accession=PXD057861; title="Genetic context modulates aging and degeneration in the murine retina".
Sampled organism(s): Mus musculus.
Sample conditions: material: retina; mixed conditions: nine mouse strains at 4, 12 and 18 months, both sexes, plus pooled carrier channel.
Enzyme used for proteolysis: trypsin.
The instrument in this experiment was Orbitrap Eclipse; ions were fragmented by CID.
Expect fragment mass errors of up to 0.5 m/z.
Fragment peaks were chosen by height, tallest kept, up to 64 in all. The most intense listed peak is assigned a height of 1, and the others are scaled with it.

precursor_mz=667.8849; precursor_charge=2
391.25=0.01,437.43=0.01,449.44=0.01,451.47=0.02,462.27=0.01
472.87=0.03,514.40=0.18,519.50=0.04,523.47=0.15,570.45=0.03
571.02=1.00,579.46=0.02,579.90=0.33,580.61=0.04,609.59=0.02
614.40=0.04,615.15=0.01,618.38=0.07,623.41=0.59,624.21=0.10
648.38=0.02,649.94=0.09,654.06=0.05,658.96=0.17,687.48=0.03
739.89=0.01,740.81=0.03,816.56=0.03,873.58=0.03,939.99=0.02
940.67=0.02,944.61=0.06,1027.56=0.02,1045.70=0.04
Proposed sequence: [TMTpro]-TIPAWATLSA (prob. 0.90)
Modified residues: a TMTpro tag on the N-terminus; Calculated mass: 1333.7566 Da; Error: -1.0 ppm; Share of listed intensity explained: 12%; Backbone bonds with an ion: 5 of 9; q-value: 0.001; From protein: Heterochromatin protein 1-binding protein 3 (Hp1bp3, Q3TEA8); Observed mass: 1333.755 Da
Peak annotations: y(4) = 391.25, b(2) = 519.50, precursor-H2O++ = 658.96, b(4) = 687.48, y(8) = 816.56, b(5) = 873.58, b(6) = 944.61, b(7) = 1045.70